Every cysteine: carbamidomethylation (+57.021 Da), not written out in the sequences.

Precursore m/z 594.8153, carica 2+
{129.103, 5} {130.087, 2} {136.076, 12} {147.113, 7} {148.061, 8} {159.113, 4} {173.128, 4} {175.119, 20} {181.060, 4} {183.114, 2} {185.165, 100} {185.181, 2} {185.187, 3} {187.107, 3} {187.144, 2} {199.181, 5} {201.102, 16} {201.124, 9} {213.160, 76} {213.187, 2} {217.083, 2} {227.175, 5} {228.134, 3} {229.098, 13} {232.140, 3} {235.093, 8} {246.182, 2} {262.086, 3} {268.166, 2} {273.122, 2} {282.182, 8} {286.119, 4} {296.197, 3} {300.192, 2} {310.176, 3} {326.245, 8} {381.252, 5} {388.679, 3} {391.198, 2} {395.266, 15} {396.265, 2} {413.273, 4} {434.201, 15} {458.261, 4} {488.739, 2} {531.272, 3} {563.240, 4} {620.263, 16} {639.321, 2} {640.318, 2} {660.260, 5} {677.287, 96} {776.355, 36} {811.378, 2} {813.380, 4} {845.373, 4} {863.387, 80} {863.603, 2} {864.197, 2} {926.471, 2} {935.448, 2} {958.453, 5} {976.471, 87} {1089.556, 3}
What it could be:
1) VILSVGGEGSDR: very high
Elemental formula: C49H85N15O19
Error: +1.2 ppm
Protein: Chitinase-related protein 1 (BmChiR1, Q9BLI6)
Location: 223-234
Protein's organism: Bombyx mori
Neutral mass: 1187.616 Da
Fragment matches: 175.119 y1+; 434.201 y4+; 563.240 y5+; 620.263 y6+; 677.287 y7+; 776.355 y8+; 388.679 y8++; 863.387 y9+; 976.471 y10+; 488.739 y10++; 1089.556 y11+; 213.160 b2+; 326.245 b3+; 413.273 b4+; 273.122 y2-NH3+; 660.260 y7-NH3+; 845.373 y9-H2O+; 958.453 y10-H2O+; 395.266 b4-H2O+; 185.165 a2+; 159.113 internal SV-CO; 173.128 internal LS-CO; 183.114 internal LS-H2O; 187.107 internal SV; 199.181 internal IL-CO; 201.124 internal LS; 227.175 internal IL; 282.182 internal LSV-H2O; 300.192 internal LSV

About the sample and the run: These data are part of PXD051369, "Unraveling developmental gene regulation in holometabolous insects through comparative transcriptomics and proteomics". The biological material was derived from Bombyx mori. The sample: material: whole animal; time: pupa, day 3 post-pupation; stage: pupa. The digesting enzyme was trypsin. The fragmentation method was HCD, and the measurements were made on Orbitrap Exploris 480.